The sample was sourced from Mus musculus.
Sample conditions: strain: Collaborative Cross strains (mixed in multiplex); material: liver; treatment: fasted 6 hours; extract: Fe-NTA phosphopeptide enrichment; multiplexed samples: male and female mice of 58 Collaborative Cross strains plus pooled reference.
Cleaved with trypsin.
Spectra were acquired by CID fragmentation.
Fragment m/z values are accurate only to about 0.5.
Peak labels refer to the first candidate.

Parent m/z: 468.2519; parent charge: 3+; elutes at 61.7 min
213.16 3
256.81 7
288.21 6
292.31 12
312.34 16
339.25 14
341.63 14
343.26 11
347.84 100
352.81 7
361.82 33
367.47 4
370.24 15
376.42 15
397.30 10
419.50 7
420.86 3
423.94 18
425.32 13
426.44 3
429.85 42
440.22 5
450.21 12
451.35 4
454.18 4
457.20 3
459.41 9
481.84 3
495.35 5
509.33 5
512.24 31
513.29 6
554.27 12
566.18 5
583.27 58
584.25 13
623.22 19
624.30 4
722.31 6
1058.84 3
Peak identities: 288.21 is y2 +IR | 213.16 is y3++ +H | 512.24 is y4 +S | 256.81 is y4++ | 583.27 is y5 +A | 292.31 is y5++ | 341.63 is y6++ +V | 343.26 is b1 +[TMT6plex]-L | 440.22 is b2 +P | 554.27 is b3 +N | 376.42 is y7-H3PO4++ | 481.84 is y9-H3PO4++ | 623.22 is b4-H3PO4 | 312.34 is b4-H3PO4++ | 361.82 is b5-H3PO4++ | 397.30 is b6-H3PO4++ | 509.33 is b8-H3PO4++ | 425.32 is y3 or y7++ | 513.29 is y4 isotope | 584.25 is y5 isotope | 624.30 is b4-H3PO4 isotope
Peptide call: [TMT6plex]-LPNS[Phospho]VASHIR
Confidence: high, 99%
Next best: none close
Modifications: a TMT 6/10/11-plex tag on the N-terminus and phosphorylation on S4
Molecular formula: C55[13C]4H101N17[15N]O19P
Calculated monoisotopic mass: 1401.7333 Da
Intensity explained: 53%
Cleavages seen: 8 of 9
Neutral mass: 1401.734 Da